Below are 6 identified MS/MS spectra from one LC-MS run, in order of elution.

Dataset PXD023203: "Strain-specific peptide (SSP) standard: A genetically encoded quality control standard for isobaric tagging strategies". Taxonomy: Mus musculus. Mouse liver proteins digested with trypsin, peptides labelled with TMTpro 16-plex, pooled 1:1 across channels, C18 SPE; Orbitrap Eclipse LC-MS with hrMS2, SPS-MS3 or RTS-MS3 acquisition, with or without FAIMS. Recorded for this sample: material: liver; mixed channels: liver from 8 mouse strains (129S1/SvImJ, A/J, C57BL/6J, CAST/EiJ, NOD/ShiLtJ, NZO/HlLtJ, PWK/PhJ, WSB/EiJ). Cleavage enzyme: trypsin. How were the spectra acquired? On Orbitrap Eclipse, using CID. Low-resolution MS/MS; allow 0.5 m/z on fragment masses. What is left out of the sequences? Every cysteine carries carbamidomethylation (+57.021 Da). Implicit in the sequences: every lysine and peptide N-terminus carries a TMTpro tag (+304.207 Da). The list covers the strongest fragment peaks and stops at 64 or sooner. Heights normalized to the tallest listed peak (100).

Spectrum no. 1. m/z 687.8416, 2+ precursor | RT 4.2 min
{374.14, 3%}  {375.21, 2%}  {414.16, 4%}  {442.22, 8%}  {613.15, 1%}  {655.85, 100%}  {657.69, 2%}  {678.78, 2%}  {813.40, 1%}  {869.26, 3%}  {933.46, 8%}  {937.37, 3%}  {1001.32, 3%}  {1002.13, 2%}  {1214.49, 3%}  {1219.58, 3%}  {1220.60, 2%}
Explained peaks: 374.14 -> y3, 933.46 -> y8, 442.22 -> b1, 1001.32 -> b6, 414.16 -> a1, 1002.13 -> b6 iso1
Proposed peptide: HPEM(+15.99)ADQAR
Confidence: 90%
Lower-ranked matches: none found

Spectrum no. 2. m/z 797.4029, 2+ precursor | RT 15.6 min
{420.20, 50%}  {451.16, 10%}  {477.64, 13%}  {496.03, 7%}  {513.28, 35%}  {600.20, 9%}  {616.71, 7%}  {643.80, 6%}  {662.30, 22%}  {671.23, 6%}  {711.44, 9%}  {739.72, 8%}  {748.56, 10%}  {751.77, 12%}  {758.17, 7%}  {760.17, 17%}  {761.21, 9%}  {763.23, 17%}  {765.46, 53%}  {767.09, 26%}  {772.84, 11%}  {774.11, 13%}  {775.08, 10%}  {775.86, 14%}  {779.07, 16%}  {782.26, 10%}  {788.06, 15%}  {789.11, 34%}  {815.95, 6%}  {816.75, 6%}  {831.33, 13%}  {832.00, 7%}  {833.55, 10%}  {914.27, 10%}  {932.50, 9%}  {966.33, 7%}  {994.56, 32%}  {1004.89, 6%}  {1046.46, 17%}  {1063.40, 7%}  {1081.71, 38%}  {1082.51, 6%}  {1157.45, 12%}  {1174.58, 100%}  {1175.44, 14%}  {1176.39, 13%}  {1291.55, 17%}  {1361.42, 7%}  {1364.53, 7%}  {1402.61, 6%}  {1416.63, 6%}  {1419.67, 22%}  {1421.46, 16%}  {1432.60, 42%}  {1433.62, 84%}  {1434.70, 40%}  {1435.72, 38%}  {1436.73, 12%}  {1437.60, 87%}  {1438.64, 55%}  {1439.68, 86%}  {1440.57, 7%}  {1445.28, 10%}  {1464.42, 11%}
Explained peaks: 513.28 -> y4, 600.20 -> y5, 831.33 -> y7, 932.50 -> y8, 1046.46 -> y9, 1174.58 -> y10, 420.20 -> b1, 662.30 -> b3, 763.23 -> b4, 994.56 -> b6, 1291.55 -> b9, 1419.67 -> b10, 1157.45 -> y10-17, 1063.40 -> b7-18, 1402.61 -> b10-17, 1175.44 -> y10 iso1
Proposed peptide: DQNTACSPLQR
Confidence: 99%
Lower-ranked matches: none found

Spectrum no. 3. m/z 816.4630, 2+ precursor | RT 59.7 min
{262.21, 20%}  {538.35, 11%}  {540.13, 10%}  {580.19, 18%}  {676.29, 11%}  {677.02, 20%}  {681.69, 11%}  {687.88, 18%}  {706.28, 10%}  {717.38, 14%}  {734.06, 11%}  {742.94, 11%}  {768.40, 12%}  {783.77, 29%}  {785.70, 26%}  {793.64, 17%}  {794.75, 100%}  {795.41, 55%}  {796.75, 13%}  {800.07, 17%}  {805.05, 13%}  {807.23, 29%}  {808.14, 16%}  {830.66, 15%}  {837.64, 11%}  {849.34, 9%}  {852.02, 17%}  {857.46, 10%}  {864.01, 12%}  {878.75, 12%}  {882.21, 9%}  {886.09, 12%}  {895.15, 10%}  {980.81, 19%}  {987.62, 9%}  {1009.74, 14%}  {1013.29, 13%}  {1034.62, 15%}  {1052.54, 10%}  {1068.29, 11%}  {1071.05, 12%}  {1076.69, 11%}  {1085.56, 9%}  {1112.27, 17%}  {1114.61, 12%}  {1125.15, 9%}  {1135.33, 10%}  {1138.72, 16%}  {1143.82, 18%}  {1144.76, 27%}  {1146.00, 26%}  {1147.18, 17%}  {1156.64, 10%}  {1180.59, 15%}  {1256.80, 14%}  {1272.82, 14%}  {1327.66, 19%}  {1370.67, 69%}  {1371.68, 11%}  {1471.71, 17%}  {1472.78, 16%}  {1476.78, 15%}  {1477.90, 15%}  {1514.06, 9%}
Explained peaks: 262.21 -> y2, 1052.54 -> y10, 1180.59 -> y11, 580.19 -> b2, 717.38 -> b3, 1085.56 -> b7, 1156.64 -> b8, 1370.67 -> b10, 1138.72 -> b8-18, 1371.68 -> b10 iso1
Proposed peptide: FQHGVIVAVDSR
Confidence: 95%
Lower-ranked matches: none found

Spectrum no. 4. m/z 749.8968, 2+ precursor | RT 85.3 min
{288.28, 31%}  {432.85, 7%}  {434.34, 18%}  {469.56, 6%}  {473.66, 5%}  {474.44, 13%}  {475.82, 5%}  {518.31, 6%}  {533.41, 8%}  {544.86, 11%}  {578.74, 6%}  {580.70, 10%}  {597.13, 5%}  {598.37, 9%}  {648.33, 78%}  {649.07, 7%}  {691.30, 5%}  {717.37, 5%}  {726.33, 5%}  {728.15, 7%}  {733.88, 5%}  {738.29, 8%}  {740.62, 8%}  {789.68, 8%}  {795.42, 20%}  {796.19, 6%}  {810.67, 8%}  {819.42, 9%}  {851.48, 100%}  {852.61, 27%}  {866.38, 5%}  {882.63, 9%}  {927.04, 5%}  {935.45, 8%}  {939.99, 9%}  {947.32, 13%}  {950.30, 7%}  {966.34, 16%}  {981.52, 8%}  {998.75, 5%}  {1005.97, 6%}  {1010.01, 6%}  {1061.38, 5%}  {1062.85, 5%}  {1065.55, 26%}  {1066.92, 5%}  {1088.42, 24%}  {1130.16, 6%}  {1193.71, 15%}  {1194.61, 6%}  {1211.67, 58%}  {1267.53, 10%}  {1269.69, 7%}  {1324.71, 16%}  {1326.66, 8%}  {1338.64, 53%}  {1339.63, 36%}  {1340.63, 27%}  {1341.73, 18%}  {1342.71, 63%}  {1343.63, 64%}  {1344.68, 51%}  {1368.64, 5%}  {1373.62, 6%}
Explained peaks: 288.28 -> y2, 518.31 -> y4, 851.48 -> y6, 966.34 -> y7, 1065.55 -> y8, 434.34 -> b1, 648.33 -> b3, 795.42 -> b4, 981.52 -> b5, 1211.67 -> b7, 1324.71 -> b8, 1193.71 -> b7-18, 852.61 -> y6 iso1, 1194.61 -> b7-18 iso1
Proposed peptide: EVDFWTELR
Confidence: 99%
Lower-ranked matches: none found

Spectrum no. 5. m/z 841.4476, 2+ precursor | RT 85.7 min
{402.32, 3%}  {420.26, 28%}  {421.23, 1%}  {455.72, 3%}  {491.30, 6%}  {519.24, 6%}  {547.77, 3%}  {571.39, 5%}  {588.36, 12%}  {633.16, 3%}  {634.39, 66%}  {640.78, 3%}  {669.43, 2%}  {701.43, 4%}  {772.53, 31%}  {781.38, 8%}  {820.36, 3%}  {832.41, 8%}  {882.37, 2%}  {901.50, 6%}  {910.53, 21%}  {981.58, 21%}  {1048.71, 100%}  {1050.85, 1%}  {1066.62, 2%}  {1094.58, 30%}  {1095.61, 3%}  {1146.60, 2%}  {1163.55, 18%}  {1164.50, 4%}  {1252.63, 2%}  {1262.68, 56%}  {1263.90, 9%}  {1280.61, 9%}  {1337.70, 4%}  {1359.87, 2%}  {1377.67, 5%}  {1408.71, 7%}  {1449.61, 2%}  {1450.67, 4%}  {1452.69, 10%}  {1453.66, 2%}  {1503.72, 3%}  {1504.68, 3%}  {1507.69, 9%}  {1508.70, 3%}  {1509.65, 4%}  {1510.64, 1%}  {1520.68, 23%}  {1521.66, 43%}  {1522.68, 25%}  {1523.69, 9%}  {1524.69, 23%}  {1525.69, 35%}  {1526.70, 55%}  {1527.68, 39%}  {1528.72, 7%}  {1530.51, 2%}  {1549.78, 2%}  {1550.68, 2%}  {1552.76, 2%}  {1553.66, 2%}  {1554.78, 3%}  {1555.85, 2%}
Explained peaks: 402.32 -> y4, 588.36 -> y5, 701.43 -> y6, 772.53 -> y7, 901.50 -> y8, 1048.71 -> y9, 1163.55 -> y10, 1262.68 -> y11, 420.26 -> b1, 519.24 -> b2, 634.39 -> b3, 781.38 -> b4, 910.53 -> b5, 981.58 -> b6, 1094.58 -> b7, 1280.61 -> b8, 1337.70 -> b9, 1408.71 -> b10, 1507.69 -> b11, 571.39 -> y5-17, 491.30 -> a2, 882.37 -> a5, 832.41 -> p-18^2, 421.23 -> b1 iso1, 1095.61 -> b7 iso1, 1164.50 -> y10 iso1, 1508.70 -> b11 iso1
Proposed peptide: DVDFEAIWGAVR
Confidence: 99%
Lower-ranked matches: none found

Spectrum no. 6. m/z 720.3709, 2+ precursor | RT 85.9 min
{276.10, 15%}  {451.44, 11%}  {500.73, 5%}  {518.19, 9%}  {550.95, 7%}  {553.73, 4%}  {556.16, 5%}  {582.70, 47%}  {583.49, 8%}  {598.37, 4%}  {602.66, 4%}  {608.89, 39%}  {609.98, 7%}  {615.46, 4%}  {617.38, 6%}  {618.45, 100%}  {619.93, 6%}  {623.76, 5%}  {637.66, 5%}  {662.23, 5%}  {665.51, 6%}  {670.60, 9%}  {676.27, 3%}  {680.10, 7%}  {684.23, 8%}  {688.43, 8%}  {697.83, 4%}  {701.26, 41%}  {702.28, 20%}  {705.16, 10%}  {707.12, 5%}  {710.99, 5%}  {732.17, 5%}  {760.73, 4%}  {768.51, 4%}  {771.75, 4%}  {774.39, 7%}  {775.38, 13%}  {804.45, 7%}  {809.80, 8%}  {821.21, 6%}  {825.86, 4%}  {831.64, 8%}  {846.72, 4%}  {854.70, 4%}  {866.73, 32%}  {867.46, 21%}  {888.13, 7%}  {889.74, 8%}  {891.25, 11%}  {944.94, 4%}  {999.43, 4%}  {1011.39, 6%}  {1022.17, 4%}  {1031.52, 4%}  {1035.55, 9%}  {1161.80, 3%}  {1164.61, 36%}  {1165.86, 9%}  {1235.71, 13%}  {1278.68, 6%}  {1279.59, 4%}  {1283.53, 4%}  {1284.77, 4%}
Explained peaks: 276.10 -> y2, 518.19 -> y4, 891.25 -> y7, 1035.55 -> b6, 1164.61 -> b7, 1235.71 -> b8
Proposed peptide: LMMNQLEAW
Confidence: 90%
Lower-ranked matches: none found